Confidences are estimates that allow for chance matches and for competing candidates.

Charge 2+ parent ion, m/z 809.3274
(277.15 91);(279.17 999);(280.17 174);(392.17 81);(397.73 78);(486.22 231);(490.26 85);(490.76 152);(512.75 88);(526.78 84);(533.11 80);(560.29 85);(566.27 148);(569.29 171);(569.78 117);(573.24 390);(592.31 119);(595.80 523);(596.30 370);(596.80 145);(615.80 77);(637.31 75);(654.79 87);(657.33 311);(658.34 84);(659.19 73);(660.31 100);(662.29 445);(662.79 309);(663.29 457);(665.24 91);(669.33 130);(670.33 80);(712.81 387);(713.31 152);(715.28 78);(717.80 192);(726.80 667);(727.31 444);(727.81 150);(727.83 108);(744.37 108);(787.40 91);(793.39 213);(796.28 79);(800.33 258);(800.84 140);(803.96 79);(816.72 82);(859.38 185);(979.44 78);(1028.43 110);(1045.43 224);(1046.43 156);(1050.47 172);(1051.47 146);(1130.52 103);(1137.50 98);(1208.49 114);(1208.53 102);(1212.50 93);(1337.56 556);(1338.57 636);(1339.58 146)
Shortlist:
1. IEREESDGEYDEF (0.99)
Modified residues: none
Formula: C68H96N16O30
Theoretical neutral mass: 1616.6478 Da
Error: -4.7 ppm
Matched intensity: 25%
Bonds covered: 7 of 12
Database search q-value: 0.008
Protein: Zinc finger Ran-binding domain-containing protein 2 (ZRANB2, O95218)
Protein positions: 115-127
Observed mass: 1616.640 Da
Stretches of unproven order: I1-E5, G8-E9
Peak annotations:
277.15	y2-H2O
392.17	y3-H2O
573.24	y4
657.33	b5
658.34	b5 isotope
662.29	b11²⁺
726.80	b12²⁺
744.37	b6
800.33	p-H2O²⁺
859.38	b7
1028.43	b9-NH3
1045.43	b9
1046.43	b9 isotope
1208.49	b10

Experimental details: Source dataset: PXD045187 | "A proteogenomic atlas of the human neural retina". This one is from Homo sapiens. The protease here was chymotrypsin. Mass spectrometer used: timsTOF Pro 2. The fragment scans are low resolution (about ±0.5 m/z).